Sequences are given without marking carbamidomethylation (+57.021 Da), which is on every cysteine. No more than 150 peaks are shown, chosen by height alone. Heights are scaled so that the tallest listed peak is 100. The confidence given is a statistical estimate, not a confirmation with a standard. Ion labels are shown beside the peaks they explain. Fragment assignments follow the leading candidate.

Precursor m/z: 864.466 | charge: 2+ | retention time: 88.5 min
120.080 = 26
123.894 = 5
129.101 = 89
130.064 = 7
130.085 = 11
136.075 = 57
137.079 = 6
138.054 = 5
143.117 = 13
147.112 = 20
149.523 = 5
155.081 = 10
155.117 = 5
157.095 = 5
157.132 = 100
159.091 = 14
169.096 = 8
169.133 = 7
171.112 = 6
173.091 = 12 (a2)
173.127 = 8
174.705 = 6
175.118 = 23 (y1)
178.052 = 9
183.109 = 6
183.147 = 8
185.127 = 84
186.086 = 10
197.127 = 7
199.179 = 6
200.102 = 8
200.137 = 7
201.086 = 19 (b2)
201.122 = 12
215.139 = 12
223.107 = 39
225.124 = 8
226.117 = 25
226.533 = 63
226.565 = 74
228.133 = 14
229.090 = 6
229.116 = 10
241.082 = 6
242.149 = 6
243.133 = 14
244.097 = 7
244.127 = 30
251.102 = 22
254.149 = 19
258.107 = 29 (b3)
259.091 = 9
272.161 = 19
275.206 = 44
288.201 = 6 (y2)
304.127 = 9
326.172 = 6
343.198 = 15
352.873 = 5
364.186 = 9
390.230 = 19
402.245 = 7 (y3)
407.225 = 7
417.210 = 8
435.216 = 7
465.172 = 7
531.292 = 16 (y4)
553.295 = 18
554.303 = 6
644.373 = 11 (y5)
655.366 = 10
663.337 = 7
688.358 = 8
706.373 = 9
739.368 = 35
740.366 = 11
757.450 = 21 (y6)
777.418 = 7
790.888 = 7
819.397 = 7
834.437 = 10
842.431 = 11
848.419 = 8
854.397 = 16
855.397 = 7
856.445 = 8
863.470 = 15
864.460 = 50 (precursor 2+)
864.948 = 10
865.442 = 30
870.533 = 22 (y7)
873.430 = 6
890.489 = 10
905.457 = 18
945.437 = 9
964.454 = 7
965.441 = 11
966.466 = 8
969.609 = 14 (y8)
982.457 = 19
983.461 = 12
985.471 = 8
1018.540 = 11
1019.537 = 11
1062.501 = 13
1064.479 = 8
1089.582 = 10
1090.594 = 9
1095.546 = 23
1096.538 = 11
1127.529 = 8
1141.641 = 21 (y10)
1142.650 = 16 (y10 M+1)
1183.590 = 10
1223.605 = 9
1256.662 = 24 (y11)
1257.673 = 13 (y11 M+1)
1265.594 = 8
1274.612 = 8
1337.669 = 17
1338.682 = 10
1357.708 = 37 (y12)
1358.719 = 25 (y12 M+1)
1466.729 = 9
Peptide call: AEGLTDGDVLLLENIR
Chance of being right: 0.99
Alternative assignments: nothing close
Mods: none; Formula: C74H126N20O27; Share of listed intensity explained: 19%; Neutral mass: 1726.917 Da; Stretches of unproven order: A1-E2, G7-D8

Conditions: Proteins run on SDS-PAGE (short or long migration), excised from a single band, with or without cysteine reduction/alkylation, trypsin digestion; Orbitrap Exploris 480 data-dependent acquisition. enzyme=trypsin. MS used: Orbitrap Exploris 480.